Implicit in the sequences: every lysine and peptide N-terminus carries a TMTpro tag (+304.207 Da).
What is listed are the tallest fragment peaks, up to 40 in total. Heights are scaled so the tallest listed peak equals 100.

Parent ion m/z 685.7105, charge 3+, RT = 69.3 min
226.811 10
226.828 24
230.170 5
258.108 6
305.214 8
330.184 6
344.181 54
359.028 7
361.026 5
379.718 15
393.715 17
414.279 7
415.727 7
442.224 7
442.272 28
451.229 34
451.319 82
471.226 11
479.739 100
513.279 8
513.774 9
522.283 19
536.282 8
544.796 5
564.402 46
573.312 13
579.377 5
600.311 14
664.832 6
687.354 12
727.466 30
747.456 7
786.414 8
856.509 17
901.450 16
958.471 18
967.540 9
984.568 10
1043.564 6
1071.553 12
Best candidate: HMNVN[+0.9840]GIQEYLK - almost certain
Monoisotopic mass: 2054.1116 Da; Precursor mass error: -0.9 ppm; Explained intensity: 80%; Bond coverage: 11 of 11; Residues whose order the peaks leave open: none
Peak labels: 258.108 [int. QE] | 305.214 [cleaved tag] | 344.181 [b3++] | 393.715 [b4++] | 414.279 [a1+] | 442.224 [b5-H2O++] | 442.272 [b1+] | 451.229 [b5++] | 451.319 [y1+] | 471.226 [b6-NH3++] | 479.739 [b6++] | 536.282 [b7++] | 564.402 [y2+] | 573.312 [b2+] | 600.311 [b8++] | 664.832 [b9++] | 687.354 [b3+] | 727.466 [y3+] | 856.509 [y4+] | 901.450 [b5+] | 958.471 [b6+] | 967.540 [y5-NH3+] | 984.568 [y5+] | 1043.564 [a7+] | 1071.553 [b7+]

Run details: For digestion, trypsin was used. The peptides were measured on Orbitrap Fusion Lumos.